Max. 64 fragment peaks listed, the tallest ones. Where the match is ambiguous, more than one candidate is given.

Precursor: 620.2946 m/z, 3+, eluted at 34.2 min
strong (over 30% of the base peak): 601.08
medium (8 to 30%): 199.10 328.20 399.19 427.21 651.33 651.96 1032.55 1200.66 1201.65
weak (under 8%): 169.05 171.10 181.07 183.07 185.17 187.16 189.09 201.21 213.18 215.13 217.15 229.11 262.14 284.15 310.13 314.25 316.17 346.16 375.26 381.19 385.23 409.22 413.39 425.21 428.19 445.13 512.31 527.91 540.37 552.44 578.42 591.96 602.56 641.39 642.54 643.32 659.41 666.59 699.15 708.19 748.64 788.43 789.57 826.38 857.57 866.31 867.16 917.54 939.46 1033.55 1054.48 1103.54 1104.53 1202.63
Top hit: ESEVLTPADEEFHIDK (confidence 99%)
Precursor mass error: -0.7 ppm | Share of listed intensity explained: 59% | Observed mass: 1857.862 Da | Order taken from the database: E1-S2, T6-P7, E11-F12, D15-K16
Assigned peaks:
262.14: y2
375.26: y3
512.31: y4
788.43: y6
917.54: y7
1032.55: y8
1103.54: y9
552.44: y9^2+
651.33: y11^2+
217.15: b2
346.16: b3
445.13: b4
199.10: b2-H2O
328.20: b3-H2O
427.21: b4-H2O
540.37: b5-H2O
189.09: a2
601.08: y10^2+ or b11^2+
1200.66: y10 or b11
428.19: b4-H2O 13C
1033.55: y8 13C
1104.53: y9 13C

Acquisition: Sample conditions: organism: Ruminiclostridium cellulolyticum + Desulfovibrio vulgaris + Methanospirillum hungatei + Methanosaeta concilii; strain: H10 + Hildenborough + JF-1 + GP6; material: cells (quad-culture cell pellet); medium: modified VM medium with 10 g/L cellulose. Digested with trypsin. Mass spectrometer LTQ Orbitrap Elite, fragmentation HCD. Fragment masses are of low resolution, good to about 0.5 m/z.